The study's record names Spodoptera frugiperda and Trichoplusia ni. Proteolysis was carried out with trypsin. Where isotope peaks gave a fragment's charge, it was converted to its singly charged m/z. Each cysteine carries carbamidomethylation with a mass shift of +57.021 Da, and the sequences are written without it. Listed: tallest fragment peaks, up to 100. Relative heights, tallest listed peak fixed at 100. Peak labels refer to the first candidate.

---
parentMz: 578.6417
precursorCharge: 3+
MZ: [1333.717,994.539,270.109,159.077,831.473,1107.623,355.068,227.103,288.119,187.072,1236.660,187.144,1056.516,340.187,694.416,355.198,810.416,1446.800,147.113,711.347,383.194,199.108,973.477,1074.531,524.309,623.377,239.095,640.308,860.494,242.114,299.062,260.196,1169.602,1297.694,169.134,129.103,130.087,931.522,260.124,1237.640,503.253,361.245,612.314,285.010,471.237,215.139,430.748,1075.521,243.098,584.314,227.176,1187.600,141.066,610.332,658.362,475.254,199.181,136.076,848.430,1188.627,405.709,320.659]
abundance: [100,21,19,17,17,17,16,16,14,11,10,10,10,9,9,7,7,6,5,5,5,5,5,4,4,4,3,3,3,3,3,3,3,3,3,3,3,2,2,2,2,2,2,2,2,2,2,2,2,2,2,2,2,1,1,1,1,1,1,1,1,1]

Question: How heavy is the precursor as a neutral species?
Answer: Evaluating 3 × (m/z − 1.00728) gives 1732.903 Da.

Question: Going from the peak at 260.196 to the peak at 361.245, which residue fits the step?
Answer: Gap of 101.049 observed, consistent with residue mass 101.048 for threonine (T).

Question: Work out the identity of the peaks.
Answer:
m/z 147.113: y1 +K
m/z 260.196: y2 +L
m/z 361.245: y3 +T
m/z 524.309: y4 +Y
m/z 623.377: y5 +V
m/z 694.416: y6 +A
m/z 831.473: y7 +H
m/z 994.539: y8 +Y
m/z 1107.623: y9 +I
m/z 1236.660: y10 +E
m/z 1333.717: y11 +P
m/z 1446.800: y12 +I
m/z 187.072: b2 +DA
m/z 288.119: b3 +T
m/z 129.103: y1-H2O
m/z 130.087: y1-NH3
m/z 658.362: y11-H2O^2
m/z 270.109: b3-H2O
m/z 383.194: b4-H2O
m/z 159.077: a2
m/z 260.124: a3
m/z 187.144: int. TI-CO
m/z 199.108: int. PE-CO
m/z 215.139: int. TI
m/z 227.103: int. PE
m/z 340.187: int. IPE
m/z 471.237: int. YHAV
m/z 503.253: int. PEIY
m/z 640.308: int. PEIYH
m/z 711.347: int. PEIYHA
m/z 136.076: immonium Y

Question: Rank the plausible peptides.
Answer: DATIPEIYHAVYTLK
How sure: 0.99
Competing matches: n/a

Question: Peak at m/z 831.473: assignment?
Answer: The peak at m/z 831.473 belongs to y7, i.e. the last 7 residues (HAVYTLK), charge 1+.

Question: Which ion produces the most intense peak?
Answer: The signal at m/z 1333.717 corresponds to y11, namely the last 11 residues (PEIYHAVYTLK), charge 1+.